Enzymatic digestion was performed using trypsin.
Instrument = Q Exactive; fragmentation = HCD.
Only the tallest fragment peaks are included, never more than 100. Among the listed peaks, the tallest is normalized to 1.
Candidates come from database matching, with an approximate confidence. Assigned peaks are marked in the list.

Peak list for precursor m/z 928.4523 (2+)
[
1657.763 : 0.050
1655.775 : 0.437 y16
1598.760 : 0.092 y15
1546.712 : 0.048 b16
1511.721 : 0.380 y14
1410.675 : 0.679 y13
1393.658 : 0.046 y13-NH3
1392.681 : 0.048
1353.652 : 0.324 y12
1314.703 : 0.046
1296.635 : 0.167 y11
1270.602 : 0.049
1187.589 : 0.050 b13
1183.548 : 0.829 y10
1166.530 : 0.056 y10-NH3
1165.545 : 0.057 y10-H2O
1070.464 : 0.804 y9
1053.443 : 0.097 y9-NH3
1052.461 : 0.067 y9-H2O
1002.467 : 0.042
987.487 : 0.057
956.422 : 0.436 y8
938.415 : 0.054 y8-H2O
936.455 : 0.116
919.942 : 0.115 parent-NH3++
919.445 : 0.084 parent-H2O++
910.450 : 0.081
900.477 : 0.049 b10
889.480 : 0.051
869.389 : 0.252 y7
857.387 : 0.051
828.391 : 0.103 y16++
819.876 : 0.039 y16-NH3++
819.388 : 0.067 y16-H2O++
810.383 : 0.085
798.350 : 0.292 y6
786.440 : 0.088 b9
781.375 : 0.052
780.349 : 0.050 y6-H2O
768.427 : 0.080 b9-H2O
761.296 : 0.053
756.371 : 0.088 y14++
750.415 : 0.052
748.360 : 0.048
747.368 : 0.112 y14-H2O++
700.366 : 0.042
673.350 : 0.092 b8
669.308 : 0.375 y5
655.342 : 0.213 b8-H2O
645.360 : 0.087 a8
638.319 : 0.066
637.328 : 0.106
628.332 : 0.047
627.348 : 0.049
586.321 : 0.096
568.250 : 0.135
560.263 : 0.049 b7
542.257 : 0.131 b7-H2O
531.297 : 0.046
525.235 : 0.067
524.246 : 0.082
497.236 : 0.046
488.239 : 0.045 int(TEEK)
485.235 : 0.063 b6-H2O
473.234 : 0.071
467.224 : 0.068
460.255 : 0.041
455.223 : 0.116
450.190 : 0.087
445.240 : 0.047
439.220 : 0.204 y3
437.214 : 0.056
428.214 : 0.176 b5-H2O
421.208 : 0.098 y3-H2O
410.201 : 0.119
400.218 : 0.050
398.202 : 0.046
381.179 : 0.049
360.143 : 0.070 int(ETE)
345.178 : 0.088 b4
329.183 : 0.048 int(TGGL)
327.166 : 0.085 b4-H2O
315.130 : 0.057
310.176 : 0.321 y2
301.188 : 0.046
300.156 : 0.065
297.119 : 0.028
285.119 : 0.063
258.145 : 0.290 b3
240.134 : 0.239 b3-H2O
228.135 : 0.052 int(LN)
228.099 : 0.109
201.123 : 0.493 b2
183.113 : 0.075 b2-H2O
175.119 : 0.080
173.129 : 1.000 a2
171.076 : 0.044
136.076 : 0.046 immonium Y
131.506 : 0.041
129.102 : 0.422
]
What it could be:
* SIGSTGGLLNSAETEEKY [secure]
Modified residues: none
Chemical formula: C78H126N20O32
Calculated mass: 1854.8847 Da
Error: +2.9 ppm
Neutral mass: 1854.890 Da